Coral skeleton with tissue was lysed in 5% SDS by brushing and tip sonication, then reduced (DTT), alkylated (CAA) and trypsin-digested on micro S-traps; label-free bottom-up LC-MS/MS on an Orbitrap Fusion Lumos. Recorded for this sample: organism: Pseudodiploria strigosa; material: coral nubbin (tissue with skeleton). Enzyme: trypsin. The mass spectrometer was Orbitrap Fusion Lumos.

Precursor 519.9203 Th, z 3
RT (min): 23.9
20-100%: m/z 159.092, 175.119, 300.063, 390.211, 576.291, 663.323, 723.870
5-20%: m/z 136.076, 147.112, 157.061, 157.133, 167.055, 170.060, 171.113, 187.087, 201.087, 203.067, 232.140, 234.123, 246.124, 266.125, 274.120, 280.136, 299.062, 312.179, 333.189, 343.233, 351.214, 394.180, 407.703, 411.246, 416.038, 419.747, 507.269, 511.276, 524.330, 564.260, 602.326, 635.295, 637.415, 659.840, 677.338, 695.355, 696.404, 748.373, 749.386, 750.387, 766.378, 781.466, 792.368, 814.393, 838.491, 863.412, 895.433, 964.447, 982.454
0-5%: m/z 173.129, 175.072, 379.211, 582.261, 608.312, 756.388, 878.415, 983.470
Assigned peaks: 175.119 = y1, 232.140 = y2, 333.189 = y3, 390.211 = y4, 576.291 = y5, 663.323 = y6, 792.368 = y7, 863.412 = y8, 379.211 = b4, 507.269 = b5, 608.312 = b6, 695.355 = b7, 766.378 = b8, 895.433 = b9, 982.454 = b10, 280.136 = y5-NH3²⁺, 677.338 = b7-H2O, 748.373 = b8-H2O, 878.415 = b9-NH3, 964.447 = b10-H2O, 157.133 = a2, 351.214 = a4, 201.087 = int(AE), 246.124 = int(SW-CO), 266.125 = int(HQ), 274.120 = int(SW), 159.092 = immonium W
Leading candidate: IAGHQTSAESWGTGR (about even, 50%); LAGHQTSAESWGTGR (about even, 50%)
Observed mass: 1556.739 Da